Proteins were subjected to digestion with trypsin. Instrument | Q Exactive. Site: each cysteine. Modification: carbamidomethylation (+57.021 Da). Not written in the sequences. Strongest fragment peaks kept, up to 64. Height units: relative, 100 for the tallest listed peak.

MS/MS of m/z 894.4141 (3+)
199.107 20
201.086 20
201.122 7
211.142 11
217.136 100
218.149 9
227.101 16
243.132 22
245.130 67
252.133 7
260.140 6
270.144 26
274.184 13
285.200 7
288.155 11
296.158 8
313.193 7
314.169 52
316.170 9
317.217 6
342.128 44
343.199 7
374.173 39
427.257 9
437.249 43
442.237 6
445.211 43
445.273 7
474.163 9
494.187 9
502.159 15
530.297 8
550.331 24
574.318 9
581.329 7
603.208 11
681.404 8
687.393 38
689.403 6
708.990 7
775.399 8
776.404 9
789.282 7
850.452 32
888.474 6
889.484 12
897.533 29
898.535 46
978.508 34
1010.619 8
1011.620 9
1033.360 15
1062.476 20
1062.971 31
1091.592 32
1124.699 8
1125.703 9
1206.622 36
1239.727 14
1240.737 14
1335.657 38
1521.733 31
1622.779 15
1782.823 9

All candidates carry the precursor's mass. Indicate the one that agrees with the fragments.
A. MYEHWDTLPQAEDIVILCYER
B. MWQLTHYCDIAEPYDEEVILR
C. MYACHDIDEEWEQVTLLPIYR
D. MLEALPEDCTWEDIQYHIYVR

Candidate D.

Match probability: 0.99
Assigned peaks: 199.107 [int. PE-28], 201.086 [int. EA], 211.142 [int. LP], 217.136 [a2], 227.101 [int. PE], 243.132 [int. LE], 245.130 [b2], 274.184 [y2], 296.158 [int. LEA-18], 314.169 [int. LEA], 342.128 [int. PED], 374.173 [b3], 437.249 [y3], 445.211 [b4], 502.159 [int. PEDC], 550.331 [y4], 603.208 [int. PEDCT], 687.393 [y5], 789.282 [int. PEDCTW], 850.452 [y6], 978.508 [y7], 1062.476 [y16^2], 1062.971 [y16^2 iso1], 1091.592 [y8], 1206.622 [y9], 1335.657 [y10], 1521.733 [y11], 1622.779 [y12], 1782.823 [y13]
Probably mixed in: ISSMKDLLPILEQVAK (2+, m/z 893.01): 201.122 [b2], 218.149 [y2], 288.155 [b3], 317.217 [y3], 445.273 [y4], 574.318 [y5], 775.399 [b7], 897.533 [y8], 1010.619 [y9]